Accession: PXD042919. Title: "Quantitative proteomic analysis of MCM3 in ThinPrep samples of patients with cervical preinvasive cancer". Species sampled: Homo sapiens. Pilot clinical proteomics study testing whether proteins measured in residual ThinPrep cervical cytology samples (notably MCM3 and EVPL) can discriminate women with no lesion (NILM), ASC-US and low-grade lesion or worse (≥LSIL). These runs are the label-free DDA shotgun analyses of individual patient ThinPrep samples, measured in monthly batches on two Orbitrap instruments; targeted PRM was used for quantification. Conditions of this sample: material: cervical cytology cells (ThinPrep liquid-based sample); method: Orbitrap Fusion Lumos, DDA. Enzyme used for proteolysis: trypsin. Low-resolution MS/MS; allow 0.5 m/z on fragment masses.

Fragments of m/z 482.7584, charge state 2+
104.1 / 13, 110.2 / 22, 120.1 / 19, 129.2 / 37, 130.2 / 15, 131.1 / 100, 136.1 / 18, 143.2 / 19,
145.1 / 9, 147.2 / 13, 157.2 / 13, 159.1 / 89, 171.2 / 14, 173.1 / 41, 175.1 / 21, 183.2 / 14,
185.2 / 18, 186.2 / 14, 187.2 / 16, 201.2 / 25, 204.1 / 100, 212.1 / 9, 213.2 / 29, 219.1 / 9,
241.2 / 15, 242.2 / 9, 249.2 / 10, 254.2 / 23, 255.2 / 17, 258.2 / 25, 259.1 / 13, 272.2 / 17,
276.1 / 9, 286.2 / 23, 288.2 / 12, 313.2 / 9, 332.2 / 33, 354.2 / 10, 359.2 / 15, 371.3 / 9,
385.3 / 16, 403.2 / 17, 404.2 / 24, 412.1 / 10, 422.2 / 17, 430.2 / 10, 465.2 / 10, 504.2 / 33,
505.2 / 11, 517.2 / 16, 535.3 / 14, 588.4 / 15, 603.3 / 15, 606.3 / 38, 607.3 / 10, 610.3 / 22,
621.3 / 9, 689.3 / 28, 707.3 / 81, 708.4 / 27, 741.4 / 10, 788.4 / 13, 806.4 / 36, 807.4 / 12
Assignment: not identified
Precursor neutral mass: 963.502 Da